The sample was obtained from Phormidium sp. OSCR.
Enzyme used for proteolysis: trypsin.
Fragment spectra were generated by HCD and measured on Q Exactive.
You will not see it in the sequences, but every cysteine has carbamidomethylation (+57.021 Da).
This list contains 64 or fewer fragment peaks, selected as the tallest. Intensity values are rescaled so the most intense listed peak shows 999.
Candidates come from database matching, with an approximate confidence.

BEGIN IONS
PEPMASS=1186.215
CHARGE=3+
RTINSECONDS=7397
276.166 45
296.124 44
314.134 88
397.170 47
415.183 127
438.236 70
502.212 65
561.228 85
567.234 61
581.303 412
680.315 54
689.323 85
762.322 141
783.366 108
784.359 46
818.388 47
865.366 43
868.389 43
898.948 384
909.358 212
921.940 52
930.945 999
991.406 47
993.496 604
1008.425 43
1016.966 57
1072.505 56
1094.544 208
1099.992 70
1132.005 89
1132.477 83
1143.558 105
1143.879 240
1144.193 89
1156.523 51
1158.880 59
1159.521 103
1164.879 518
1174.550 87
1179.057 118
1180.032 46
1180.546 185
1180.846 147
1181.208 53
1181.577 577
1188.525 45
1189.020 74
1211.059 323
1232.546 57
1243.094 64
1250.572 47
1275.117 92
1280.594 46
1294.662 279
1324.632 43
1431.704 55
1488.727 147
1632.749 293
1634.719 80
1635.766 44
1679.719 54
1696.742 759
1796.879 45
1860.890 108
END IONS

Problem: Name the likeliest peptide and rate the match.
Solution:
#1 (+42.01)-TTSTSNQM(+15.99)VKPYQGDPQM(+15.99)GHLSTPISDSAFTR, probability 99%

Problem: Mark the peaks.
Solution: 930.945 is y17++; 1696.742 is b15+; 993.496 is y9+; 1181.577 is y11+; 1164.879 is prec-CH4SO+++; 581.303 is y5+; 898.948 is y17-CH4SO++; 1211.059 is y22++; 1632.749 is b15-CH4SO+; 1294.662 is y12+; 909.358 is b8+; 1094.544 is y10+; 1180.546 is prec-NH3+++; 1488.727 is y14+; 762.322 is b7+; 415.183 is b4-H2O+; 1179.057 is y22-CH4SO++; 783.366 is y7+; 1860.890 is y17+; 1275.117 is y23++; 1132.005 is b20++; 314.134 is b3-H2O+; 561.228 is int PYQGD; 1189.020 is b21++ iso1; 502.212 is b5-H2O+; 567.234 is int PQM(+15.99)GH; 1016.966 is y19++; 1431.704 is y13+; 680.315 is int PQM(+15.99)GHL; 1679.719 is b15-NH3+; 921.940 is y17-H2O++; 991.406 is b9-NH3+; 818.388 is y15++; 1180.032 is b21-NH3++; 1796.879 is y17-CH4SO+; 276.166 is y2+; 1188.525 is b21++; 1635.766 is y15+; 1008.425 is b9+; 1324.632 is y24++

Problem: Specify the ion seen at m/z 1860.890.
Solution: The peak at m/z 1860.890 is the ion y17+, which here means the last 17 residues (PQMGHLSTPISDSAFTR), charge 1+.

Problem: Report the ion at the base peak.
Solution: The ion y17++ accounts for m/z 930.945: the last 17 residues (PQMGHLSTPISDSAFTR), charge 2+.

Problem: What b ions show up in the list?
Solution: b7, b8, b9, b15, b20 and b21.

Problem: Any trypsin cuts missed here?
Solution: Count: 0.